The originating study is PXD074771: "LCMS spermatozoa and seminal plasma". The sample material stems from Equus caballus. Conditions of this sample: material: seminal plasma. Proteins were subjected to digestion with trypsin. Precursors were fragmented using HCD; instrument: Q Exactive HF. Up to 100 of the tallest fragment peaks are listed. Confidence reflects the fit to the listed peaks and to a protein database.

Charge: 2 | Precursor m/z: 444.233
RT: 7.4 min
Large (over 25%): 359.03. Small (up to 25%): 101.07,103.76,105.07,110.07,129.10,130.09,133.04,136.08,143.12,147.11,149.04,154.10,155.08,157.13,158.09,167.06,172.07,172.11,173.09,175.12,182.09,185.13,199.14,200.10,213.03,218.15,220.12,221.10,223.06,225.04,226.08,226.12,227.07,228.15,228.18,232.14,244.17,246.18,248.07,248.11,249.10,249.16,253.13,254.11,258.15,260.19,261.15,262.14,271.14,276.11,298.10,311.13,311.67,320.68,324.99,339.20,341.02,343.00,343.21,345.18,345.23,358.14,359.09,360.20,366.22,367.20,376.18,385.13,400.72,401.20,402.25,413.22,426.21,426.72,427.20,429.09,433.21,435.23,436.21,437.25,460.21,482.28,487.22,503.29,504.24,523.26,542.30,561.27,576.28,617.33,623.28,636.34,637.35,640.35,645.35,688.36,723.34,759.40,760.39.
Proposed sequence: QAALAGNDK (confidence 0.99)
PTMs: none
Formula: C36H62N12O14
Matched intensity: 25%
Cleavages seen: 8 of 8
Protein's organism: Equus caballus
Precursor neutral mass: 886.451 Da
Residues whose order the peaks leave open: none
Peak labels: 435.23 prec-H2O++, 504.24 y5, 433.21 y4, 688.36 y7, 147.11 y1, 129.10 y1-H2O, 617.33 y6, 101.07 a1, 172.11 a2, 182.09 b2-H2O, 759.40 y8, 130.09 y1-NH3, 253.13 b3-H2O, 200.10 b2, 723.34 b8-H2O, 262.14 y2, 271.14 b3, 358.14 int(AGND), 366.22 b4-H2O, 367.20 b4-NH3, 254.11 b3-NH3, 376.18 y3, 437.25 b5-H2O, 487.22 y5-NH3